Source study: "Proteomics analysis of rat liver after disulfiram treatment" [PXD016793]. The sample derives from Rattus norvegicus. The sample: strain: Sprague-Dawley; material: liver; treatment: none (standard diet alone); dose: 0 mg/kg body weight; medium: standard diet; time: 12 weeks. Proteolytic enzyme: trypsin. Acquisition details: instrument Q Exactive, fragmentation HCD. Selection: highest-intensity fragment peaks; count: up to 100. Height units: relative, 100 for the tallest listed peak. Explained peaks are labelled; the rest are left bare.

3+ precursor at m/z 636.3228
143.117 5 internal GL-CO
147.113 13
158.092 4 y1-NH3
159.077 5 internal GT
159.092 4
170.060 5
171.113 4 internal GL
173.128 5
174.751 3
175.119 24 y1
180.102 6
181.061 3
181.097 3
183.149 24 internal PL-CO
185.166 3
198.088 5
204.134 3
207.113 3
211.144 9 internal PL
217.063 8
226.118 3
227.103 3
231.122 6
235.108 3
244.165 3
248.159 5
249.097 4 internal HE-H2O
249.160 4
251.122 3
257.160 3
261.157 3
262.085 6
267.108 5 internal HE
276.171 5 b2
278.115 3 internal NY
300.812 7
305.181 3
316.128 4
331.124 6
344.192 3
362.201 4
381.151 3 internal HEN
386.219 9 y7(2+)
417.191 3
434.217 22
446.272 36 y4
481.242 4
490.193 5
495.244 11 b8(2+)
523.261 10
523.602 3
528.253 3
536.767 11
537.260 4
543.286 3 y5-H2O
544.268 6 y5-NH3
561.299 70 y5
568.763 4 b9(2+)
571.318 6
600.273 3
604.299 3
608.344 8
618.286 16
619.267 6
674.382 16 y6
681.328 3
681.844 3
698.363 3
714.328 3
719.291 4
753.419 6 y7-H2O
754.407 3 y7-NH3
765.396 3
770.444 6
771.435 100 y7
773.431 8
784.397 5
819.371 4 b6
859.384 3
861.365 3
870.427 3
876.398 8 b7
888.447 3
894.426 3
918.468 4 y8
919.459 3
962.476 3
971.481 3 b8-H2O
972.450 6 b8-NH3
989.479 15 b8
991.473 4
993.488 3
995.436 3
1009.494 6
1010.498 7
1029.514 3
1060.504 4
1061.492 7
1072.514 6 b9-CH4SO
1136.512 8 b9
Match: FKHENYGLM[Oxidation]PLN[Deamidated]GTLR
Match confidence: 0.99
Chemical formula: C85H131N23O25S; Calculated monoisotopic mass: 1905.9407 Da; Precursor mass error: +3.1 ppm; Share of listed intensity explained: 55%; Backbone bonds with an ion: 9 of 15; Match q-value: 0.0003; Species: Rattus norvegicus; Measured neutral mass: 1905.947 Da